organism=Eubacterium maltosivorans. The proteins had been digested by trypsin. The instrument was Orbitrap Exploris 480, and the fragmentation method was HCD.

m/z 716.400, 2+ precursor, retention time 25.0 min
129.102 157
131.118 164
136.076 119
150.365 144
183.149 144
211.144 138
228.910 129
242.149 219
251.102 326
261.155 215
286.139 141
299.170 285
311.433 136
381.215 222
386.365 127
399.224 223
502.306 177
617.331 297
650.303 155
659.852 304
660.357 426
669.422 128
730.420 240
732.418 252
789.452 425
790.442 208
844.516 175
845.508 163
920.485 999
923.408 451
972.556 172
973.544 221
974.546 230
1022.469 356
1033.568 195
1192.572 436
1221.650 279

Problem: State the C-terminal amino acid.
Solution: Lysine (K).

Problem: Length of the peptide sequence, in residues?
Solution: It has 15 residues.

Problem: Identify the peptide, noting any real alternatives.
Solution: IPSTIMGGTTLVGGK
Assignment confidence: confident

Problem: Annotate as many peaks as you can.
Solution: {"261.155": "y3+ +GGK", "732.418": "y8+", "789.452": "y9+ +G", "920.485": "y10+ +M", "1033.568": "y11+ +I", "1221.650": "y13+ +ST", "659.852": "y14++ +P", "211.144": "b2+ +IP", "399.224": "b4+ +ST", "129.102": "y1-H2O+", "381.215": "b4-H2O+", "183.149": "a2+", "286.139": "internal PST", "660.357": "y14++ isotope"}
Probable co-eluting peptide: LQGIVSWGSGCAQK, charge 2, m/z 717.36; its peaks: b2+ 242.149, b3+ 299.170, y9+ 923.408, y10+ 1022.469, y12+ 1192.572